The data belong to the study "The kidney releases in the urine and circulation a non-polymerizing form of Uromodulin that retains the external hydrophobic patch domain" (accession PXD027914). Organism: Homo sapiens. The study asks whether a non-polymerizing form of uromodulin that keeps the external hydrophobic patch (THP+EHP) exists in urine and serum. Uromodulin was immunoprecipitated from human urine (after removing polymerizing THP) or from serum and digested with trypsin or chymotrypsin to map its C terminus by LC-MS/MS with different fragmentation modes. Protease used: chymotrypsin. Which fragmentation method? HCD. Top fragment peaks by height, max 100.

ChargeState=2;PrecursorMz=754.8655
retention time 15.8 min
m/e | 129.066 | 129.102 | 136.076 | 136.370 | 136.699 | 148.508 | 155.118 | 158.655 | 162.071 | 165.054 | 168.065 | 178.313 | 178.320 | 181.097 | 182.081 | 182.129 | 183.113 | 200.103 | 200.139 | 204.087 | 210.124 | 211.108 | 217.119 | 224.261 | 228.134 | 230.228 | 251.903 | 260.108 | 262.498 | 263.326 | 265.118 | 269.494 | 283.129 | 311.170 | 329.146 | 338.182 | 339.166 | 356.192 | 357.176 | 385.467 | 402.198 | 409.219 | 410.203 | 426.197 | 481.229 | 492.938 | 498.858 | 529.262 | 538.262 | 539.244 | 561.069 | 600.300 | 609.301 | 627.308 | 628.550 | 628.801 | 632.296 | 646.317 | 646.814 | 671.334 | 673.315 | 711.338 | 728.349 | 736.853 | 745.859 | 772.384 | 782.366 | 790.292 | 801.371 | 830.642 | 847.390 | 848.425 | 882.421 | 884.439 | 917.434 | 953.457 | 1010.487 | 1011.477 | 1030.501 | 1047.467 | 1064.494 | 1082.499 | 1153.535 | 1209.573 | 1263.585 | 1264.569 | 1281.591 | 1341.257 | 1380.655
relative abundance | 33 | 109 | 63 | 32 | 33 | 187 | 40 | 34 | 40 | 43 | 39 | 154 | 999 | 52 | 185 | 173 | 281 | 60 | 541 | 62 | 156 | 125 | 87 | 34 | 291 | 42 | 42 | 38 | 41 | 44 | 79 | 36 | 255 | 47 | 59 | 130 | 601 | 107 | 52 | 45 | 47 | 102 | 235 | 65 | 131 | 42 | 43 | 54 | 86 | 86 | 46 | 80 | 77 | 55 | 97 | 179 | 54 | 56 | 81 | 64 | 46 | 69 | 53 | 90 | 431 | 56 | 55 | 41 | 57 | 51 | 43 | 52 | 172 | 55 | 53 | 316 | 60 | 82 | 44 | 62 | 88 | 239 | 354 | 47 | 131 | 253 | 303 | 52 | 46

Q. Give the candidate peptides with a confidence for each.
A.
1. QVQAEAKESGPTTY, 0.99

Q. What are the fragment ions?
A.
- 182.081: y1
- 283.129: y2
- 481.229: y4
- 882.421: y8
- 953.457: y9
- 1082.499: y10
- 1153.535: y11
- 1281.591: y12
- 1380.655: y13
- 228.134: b2
- 356.192: b3
- 627.308: b6
- 884.439: b8
- 265.118: y2-H2O
- 1064.494: y10-H2O
- 1263.585: y12-H2O
- 1264.569: y12-NH3
- 632.296: y12-H2O 2+
- 210.124: b2-H2O
- 211.108: b2-NH3
- 338.182: b3-H2O
- 339.166: b3-NH3
- 409.219: b4-H2O
- 410.203: b4-NH3
- 538.262: b5-H2O
- 539.244: b5-NH3
- 609.301: b6-H2O
- 1010.487: b10-H2O
- 1011.477: b10-NH3
- 1209.573: b12-NH3
- 200.139: a2
- 745.859: precursor-H2O 2+
- 200.103: internal QA
- 329.146: internal QAE
- 357.176: internal GPTT
- 402.198: internal KESG
- 136.076: immonium Y

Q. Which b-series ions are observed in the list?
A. b2, b3, b6 and b8.

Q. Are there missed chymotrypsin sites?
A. The peptide contains none.

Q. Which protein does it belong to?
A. Immunoglobulin heavy constant mu (IGHM, P01871), residues 163 to 176; it is shared, with other genes numbering 1.

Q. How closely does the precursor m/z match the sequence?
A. Against the calculated m/z of 754.8650, the error is +0.7 ppm.